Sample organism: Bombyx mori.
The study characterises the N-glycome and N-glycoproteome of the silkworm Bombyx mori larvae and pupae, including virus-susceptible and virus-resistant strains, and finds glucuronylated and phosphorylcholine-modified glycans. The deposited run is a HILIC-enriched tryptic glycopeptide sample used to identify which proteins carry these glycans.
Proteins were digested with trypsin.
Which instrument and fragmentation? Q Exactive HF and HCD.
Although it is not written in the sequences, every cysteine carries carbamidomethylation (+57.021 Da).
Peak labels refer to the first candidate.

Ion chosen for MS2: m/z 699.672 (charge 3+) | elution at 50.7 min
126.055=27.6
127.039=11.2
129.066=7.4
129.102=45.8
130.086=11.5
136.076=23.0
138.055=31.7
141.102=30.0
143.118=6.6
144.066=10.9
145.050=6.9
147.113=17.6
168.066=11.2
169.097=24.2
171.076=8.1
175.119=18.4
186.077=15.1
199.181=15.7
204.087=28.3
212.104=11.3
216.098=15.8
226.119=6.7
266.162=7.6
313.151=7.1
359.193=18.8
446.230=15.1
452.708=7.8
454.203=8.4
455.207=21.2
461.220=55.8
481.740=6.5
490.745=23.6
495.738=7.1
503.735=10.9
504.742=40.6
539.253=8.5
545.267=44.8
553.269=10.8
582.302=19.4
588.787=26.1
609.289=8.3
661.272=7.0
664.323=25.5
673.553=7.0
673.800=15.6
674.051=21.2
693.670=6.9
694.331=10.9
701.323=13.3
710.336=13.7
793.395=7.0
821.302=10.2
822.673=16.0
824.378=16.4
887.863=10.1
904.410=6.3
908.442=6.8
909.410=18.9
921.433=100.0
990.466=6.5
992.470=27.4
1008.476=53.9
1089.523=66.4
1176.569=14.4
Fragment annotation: 147.113 -> y1 | 359.193 -> y3 | 446.230 -> y4 | 609.289 -> y5 | 710.336 -> y6 | 824.378 -> y7 | 921.433 -> y8 | 461.220 -> y8++ | 992.470 -> y9 | 1089.523 -> y10 | 545.267 -> y10++ | 216.098 -> b2 | 454.203 -> b4 | 582.302 -> b5 | 909.410 -> b8 | 455.207 -> b8++ | 1008.476 -> b9 | 504.742 -> b9++ | 553.269 -> b10++ | 1176.569 -> b11 | 588.787 -> b11++ | 694.331 -> b13++ | 129.102 -> y1-H2O | 130.086 -> y1-NH3 | 904.410 -> y8-NH3 | 452.708 -> y8-NH3++ | 990.466 -> b9-H2O | 495.738 -> b9-H2O++ | 693.670 -> parent-H2O+++ | 141.102 -> int(PA-CO) | 169.097 -> int(PA) | 212.104 -> int(PN) | 266.162 -> int(HK) | 313.151 -> int(PNT) | 136.076 -> Imm-Y
ID: TNTHKPDDVPAPNTYSPDK
Chance of being right: 0.99
Modifications: none
Chemical formula: C90H137N25O33
Calculated mass: 2095.9811 Da
Bond coverage: 13 of 18
Order not fixed by the main ion series: T1-N2, T3-H4, P6-D8, P17-D18